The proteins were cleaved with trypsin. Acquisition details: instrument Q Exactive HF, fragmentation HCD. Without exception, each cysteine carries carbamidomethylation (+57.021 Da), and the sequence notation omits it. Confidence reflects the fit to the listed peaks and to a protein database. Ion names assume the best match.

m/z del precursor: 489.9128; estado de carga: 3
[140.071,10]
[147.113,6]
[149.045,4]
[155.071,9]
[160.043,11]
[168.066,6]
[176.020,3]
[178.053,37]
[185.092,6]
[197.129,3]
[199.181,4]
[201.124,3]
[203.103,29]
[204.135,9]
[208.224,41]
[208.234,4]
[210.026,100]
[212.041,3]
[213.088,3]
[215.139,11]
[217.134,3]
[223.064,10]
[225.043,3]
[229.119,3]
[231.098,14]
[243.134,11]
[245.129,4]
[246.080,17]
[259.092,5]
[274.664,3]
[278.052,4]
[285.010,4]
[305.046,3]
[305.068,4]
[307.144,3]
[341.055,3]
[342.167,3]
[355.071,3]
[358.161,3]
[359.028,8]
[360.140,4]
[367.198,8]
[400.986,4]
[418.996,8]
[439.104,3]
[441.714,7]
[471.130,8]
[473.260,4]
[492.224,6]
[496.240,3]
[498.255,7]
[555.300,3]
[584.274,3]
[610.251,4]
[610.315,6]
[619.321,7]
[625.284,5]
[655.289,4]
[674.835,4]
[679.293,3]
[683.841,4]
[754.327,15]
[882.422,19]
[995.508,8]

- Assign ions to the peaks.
  - 147.113: y1
- 204.135: y2
- 367.198: y3
- 496.240: y4
- 625.284: y5
- 754.327: y6
- 882.422: y7
- 441.714: y7²⁺
- 995.508: y8
- 498.255: y8²⁺
- 619.321: y10²⁺
- 683.841: y11²⁺
- 231.098: b2
- 360.140: b3
- 610.315: y10-H2O²⁺
- 674.835: y11-H2O²⁺
- 213.088: b2-H2O
- 203.103: a2

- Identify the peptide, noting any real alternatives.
  TEEIIKEEEYGK
Assignment confidence: near certain